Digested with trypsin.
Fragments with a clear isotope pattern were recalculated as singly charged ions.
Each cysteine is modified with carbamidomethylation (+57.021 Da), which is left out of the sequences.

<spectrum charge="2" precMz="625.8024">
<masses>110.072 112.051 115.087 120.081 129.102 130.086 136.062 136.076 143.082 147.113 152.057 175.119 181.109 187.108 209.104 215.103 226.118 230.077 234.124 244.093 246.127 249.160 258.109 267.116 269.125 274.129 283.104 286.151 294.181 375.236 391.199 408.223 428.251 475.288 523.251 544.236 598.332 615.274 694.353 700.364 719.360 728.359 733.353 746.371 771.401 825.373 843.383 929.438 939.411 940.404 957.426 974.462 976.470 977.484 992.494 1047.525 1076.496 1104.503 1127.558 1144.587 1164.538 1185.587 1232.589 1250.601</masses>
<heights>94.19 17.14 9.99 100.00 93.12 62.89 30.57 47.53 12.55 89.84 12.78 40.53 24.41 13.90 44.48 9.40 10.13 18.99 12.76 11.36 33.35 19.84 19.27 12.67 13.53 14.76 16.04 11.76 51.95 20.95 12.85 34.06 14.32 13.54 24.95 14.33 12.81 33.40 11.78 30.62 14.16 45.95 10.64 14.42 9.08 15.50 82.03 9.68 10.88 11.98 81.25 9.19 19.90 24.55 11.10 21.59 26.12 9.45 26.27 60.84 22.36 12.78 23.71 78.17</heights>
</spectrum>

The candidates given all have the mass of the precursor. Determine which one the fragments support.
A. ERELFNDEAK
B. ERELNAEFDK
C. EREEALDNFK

Answer: C
b and y ions with a match: 3 for A, 3 for B and 11 for C.

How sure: very high, 99%
Interpreted peaks: 120.081: imm F, 129.102: y1-H2O, 130.086: y1-NH3, 147.113: y1, 269.125: b2-NH3, 286.151: b2, 294.181: y2, 391.199: y3-NH3, 408.223: y3, 523.251: y4, 544.236: b4, 615.274: b5, 700.364: a6, 728.359: b6, 825.373: b7-H2O, 843.383: b7, 929.438: a8, 939.411: b8-H2O, 940.404: b8-NH3, 957.426: b8, 1076.496: a9, 1104.503: b9, 1250.601: prec